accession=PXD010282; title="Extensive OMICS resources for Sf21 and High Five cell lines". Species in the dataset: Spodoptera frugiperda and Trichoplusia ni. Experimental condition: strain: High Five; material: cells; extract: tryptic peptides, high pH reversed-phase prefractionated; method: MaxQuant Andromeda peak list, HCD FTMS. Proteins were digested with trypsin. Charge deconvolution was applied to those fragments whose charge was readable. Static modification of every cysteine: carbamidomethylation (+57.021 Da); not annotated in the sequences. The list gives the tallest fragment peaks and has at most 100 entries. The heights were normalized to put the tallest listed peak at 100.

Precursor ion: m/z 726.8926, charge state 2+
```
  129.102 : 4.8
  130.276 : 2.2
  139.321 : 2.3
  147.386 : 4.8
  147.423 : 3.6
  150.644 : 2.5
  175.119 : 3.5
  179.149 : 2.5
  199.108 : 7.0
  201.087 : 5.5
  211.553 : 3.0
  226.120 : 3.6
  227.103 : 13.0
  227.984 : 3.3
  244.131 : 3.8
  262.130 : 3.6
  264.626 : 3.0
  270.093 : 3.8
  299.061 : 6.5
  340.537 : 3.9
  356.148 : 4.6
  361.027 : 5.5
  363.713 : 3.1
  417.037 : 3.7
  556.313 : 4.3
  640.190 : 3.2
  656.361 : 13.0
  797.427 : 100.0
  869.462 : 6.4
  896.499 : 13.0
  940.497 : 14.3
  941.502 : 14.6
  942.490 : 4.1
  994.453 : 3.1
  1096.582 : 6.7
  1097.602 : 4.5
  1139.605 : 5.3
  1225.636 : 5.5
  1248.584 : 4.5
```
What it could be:
* EAIDKVPNSLPNR - 0.90
Precursor mass error: -1.8 ppm | Share of listed intensity explained: 47% | Cleavages seen: 5 of 12 | Measured neutral mass: 1451.771 Da | Residues the ladder does not order: E1-A2, D4-K5, P7-N12
Ions assigned: y1 = 175.12; b2 = 201.09; int(DK) = 244.13; b6 = 656.36; y7 = 797.43; y8 = 896.50; y10 = 1139.61